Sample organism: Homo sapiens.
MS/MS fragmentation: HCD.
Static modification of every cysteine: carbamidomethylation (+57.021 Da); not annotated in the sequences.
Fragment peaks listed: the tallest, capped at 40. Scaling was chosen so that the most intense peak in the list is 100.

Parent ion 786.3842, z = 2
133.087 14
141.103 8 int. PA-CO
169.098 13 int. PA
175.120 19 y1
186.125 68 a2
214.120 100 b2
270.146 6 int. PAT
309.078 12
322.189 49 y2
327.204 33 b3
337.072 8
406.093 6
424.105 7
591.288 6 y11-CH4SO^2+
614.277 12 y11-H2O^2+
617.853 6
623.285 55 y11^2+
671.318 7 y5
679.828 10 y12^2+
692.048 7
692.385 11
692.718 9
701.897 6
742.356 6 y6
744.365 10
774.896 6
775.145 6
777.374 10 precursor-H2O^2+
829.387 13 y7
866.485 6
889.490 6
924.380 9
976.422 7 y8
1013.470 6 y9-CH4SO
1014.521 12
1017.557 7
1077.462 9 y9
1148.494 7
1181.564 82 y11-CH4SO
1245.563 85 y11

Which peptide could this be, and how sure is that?
NVIPATM(+15.99)SASFDFR
P(correct): 99%